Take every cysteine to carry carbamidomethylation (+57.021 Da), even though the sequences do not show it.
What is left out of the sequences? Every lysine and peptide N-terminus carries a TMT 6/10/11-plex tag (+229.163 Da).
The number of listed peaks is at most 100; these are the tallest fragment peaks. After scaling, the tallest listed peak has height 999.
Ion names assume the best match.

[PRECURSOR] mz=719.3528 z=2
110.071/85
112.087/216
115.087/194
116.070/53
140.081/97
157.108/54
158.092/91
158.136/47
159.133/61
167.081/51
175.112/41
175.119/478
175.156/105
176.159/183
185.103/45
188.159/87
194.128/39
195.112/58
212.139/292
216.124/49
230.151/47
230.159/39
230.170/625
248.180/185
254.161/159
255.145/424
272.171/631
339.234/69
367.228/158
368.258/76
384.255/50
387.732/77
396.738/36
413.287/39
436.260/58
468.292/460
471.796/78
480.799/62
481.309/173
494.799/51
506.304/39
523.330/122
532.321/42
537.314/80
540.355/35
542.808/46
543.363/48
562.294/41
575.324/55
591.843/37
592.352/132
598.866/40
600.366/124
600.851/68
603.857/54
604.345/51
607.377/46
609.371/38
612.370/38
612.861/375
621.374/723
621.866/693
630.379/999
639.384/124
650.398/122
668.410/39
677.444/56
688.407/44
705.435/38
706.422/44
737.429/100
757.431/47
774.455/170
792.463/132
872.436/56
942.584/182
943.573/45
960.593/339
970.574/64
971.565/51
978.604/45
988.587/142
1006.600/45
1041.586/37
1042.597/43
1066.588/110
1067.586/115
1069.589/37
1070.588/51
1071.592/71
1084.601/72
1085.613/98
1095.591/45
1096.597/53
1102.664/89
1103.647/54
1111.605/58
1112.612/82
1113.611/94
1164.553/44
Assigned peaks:
  175.12 y1
  272.17 y2
  468.29 y4
  367.23 b1
  523.33 b2
  157.11 y1-H2O
  158.09 y1-NH3
  254.16 y2-H2O
  255.15 y2-NH3
  537.31 y5-H3PO4
  650.40 y6-H3PO4
  506.30 b2-NH3
  592.35 b3-H3PO4
  705.44 b4-H3PO4
  872.44 b5-H3PO4
  339.23 a1
  110.07 immonium H
  112.09 immonium R-NH3
  230.17 cleaved tag
Peptide: HRS[Phospho]LS[Phospho]PVPR [0.99]
Formula: C53[13C]4H99N18[15N]O20P2
Share of listed intensity explained: 32%
Backbone bonds with an ion: 5 of 8
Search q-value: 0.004
Protein: BCLAF1 and THRAP3 family member 3 (BCLAF3, A2AJT9)
Location: 13-21
Taxon: Homo sapiens
Precursor neutral mass: 1436.691 Da
Order not fixed by the main ion series: S3-S5, P6-V7

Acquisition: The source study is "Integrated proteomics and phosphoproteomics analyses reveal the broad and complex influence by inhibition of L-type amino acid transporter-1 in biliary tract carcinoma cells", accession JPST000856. The sample comes from Homo sapiens. The sample: strain: KKU-213; material: biliary tract cancer cells; extract: IMAC phosphopeptide enrichment. The protein sample was treated with trypsin for digestion. Data were collected on Q Exactive.